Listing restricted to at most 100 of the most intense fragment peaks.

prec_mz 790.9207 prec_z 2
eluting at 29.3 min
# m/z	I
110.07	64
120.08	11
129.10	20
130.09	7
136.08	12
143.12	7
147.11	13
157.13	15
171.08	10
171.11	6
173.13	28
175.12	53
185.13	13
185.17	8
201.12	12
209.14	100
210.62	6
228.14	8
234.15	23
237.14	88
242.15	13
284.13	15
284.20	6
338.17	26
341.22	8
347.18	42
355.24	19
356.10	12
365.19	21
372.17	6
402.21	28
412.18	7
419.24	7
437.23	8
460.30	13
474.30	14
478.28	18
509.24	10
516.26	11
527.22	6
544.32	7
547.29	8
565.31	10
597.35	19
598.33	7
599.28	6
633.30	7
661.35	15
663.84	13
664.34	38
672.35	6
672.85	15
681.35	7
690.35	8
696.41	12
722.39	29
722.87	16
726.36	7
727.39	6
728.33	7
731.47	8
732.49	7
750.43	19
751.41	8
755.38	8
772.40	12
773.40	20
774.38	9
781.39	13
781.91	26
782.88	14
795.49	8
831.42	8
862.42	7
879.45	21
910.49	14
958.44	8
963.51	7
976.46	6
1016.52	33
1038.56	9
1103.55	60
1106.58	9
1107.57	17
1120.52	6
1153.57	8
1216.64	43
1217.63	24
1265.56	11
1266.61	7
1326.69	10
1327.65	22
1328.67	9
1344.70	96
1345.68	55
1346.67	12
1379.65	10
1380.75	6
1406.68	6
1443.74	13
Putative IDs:
  HVQLSHEFESLVR [very strong]
Elemental formula: C70H109N21O21 | Calculated monoisotopic mass: 1579.8107 Da | Protein: Aromatic-L-amino-acid decarboxylase (DDC, P20711) | Protein positions: 381-393 | Species: Homo sapiens | Order not shown by the fragments: F8-E9, S10-V12
Ions assigned: 110.07 imm. H; 120.08 imm. F; 173.13 internal LS-CO; 175.12 y1; 201.12 internal LS; 209.14 a2; 228.14 internal VQ; 237.14 b2; 242.15 internal QL; 341.22 internal VQL; 365.19 b3; 474.30 y4; 478.28 b4; 565.31 b5; 663.84 y11-H2O 2+; 664.34 y11-NH3 2+; 672.85 y11 2+; 722.39 y12 2+; 750.43 y6; 781.91 precursor-H2O 2+; 831.42 b7; 879.45 y7; 1016.52 y8; 1103.55 y9; 1216.64 y10; 1326.69 y11-H2O; 1344.70 y11

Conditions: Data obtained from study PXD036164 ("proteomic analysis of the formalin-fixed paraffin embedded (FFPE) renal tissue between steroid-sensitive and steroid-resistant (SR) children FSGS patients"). Biological source: Homo sapiens. Recorded for this sample: material: kidney biopsy, formalin-fixed paraffin-embedded; clinical group: focal segmental glomerulosclerosis (children). Proteolytic enzyme: trypsin. Recorded with HCD fragmentation (instrument: Q Exactive HF).